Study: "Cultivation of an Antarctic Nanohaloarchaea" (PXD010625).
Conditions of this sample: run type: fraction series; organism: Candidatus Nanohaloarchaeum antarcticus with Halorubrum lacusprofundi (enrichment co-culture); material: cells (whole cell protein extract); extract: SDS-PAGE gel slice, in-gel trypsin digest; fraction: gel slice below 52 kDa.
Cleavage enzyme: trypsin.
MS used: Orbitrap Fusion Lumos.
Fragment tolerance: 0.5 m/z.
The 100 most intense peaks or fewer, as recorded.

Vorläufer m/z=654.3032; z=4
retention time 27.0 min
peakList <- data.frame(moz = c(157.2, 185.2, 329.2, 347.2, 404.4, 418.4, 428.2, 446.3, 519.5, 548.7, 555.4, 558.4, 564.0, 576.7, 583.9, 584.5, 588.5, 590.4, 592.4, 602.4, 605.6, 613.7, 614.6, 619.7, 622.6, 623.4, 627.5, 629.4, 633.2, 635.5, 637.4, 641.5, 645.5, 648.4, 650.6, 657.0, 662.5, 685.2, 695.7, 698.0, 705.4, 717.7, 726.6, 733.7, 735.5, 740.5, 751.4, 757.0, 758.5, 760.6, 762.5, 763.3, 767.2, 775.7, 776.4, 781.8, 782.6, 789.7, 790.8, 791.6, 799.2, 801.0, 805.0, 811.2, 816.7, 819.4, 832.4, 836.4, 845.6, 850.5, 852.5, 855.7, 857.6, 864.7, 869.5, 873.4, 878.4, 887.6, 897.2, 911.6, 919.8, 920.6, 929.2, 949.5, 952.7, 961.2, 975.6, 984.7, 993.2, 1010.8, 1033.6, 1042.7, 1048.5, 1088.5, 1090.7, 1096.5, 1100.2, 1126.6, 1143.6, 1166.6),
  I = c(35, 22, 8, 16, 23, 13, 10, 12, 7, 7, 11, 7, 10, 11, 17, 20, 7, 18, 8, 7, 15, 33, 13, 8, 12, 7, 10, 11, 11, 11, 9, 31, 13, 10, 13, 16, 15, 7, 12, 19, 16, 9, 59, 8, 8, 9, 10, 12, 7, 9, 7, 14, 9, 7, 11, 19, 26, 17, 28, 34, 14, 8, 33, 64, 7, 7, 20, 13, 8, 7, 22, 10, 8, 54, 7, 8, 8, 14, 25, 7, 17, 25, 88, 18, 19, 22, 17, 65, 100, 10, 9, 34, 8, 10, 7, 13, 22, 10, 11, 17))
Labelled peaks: a2 at 157.2, b2 at 185.2, b4 at 329.2, y3 at 404.4, y4 at 519.5, y5 at 590.4, y16^3 at 619.7, y11^2 at 641.5, y12^2 at 698.0, y6 at 705.4, y13^2 at 726.6, b8-H2O at 740.5, b8 at 758.5, y22^3 at 811.2, y7 at 852.5, y15^2 at 864.7, b9-H2O at 869.5, b9 at 887.6, y16^2 at 929.2, y17^2 at 993.2, y18^2 at 1042.7, b20^2 at 1048.5, y19^2 at 1100.2, y20^2 at 1143.6, y10 at 1166.6
Top candidate: ALSGSDVQEM(ox)EGLDGKEFDADTRK
Probability correct: 0.99
Modifications: oxidation on M10 | Elemental formula: C107H172N30O44S | Calculated monoisotopic mass: 2613.1864 Da | Precursor mass error: -1.0 ppm | Backbone bonds with an ion: 16 of 23 | Precursor neutral mass: 2613.184 Da | Order not shown by the fragments: A1-L2, S3-G4, M10-E11, G15-E17, T22-K24